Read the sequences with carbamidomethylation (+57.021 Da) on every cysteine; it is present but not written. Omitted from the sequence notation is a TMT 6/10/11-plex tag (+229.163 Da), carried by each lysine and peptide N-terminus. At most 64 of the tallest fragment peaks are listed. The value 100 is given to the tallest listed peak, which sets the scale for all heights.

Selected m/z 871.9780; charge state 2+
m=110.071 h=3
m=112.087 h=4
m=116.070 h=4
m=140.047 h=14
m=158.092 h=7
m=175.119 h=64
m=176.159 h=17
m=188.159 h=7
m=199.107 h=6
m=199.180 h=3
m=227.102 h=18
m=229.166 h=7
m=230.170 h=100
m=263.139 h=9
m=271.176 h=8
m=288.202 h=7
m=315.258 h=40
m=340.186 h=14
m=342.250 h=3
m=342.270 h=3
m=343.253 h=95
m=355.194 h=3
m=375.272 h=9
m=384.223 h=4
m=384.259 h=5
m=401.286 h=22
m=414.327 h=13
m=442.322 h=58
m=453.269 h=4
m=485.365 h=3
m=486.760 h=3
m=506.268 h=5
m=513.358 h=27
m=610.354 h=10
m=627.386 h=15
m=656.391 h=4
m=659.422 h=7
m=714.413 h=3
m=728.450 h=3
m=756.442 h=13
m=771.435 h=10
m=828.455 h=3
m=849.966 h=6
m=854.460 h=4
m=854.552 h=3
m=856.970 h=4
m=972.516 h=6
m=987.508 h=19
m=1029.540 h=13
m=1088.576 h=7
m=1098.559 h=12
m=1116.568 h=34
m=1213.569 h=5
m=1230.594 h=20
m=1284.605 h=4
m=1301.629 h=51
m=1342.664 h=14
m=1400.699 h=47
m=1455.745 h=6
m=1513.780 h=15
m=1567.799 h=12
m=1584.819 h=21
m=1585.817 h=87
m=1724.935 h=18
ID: LVANEDTGSPELLR, very high, 99%
Precursor mass error: +0.1 ppm
Matched intensity: 74%
Backbone bonds with an ion: 10 of 13
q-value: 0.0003
Protein: Importin N-terminal domain-containing protein (NEMVEDRAFT_v1g182805, A7RWP4)
Neutral mass: 1741.941 Da
Peak identities: y1 175.12; y2 288.20; y3 401.29; y5 627.39; y6 714.41; y7 771.44; y9 987.51; y11 1230.59; y12 1301.63; y13 1400.70; b1 343.25; b2 442.32; b3 513.36; b5 756.44; b7 972.52; b8 1029.54; b9 1116.57; b11 1342.66; b12 1455.75; y1-17 158.09; y2-17 271.18; y3-17 384.26; y5-17 610.35; y11-17 1213.57; y12-17 1284.61; b9-18 1098.56; a1 315.26; a2 414.33; a3 485.37; a5 728.45; a9 1088.58; int PE-28 199.11; int PE 227.10; int PEL 340.19; int PELL 453.27; Imm-R-17 112.09; whole tag 230.17

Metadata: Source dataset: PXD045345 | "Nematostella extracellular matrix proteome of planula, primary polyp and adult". The sample was taken from Nematostella vectensis. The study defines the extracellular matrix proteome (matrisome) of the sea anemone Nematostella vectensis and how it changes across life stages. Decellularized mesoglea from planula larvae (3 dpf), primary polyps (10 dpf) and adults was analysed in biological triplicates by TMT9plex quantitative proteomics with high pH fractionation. Peptides were generated by digestion with trypsin. Data acquired on Q Exactive.